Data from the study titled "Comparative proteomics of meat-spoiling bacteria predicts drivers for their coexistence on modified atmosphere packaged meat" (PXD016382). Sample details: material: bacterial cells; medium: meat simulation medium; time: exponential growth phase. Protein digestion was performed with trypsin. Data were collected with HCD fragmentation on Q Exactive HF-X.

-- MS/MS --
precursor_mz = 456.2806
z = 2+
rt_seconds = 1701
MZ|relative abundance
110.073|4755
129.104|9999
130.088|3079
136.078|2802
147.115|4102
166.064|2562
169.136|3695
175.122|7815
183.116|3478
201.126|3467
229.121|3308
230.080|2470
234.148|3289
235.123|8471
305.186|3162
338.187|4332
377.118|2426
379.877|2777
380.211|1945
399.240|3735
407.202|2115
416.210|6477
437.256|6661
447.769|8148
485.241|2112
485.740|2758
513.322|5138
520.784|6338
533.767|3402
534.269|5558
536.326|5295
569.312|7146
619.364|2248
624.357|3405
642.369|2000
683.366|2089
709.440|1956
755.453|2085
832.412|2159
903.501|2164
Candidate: RIEPQIR
P(correct): 99%
Molecular formula: C39H70N14O11
Error: +12.9 ppm
Bonds covered: 5 of 6
Protein's organism: Carnobacterium maltaromaticum
Order not fixed by the main ion series: P4-Q5
Fragment assignments:
- 175.122: y1
- 513.322: y4
- 642.369: y5
- 755.453: y6
- 399.240: b3
- 624.357: b5
- 447.769: precursor-NH3^2+
Apparently also in the isolation window: DNM(ox)VVYR, 2+, precursor 456.72. Ions: b2 230.080, y2 338.187, b3 377.118, y3 437.256, y4 536.326, y5 683.366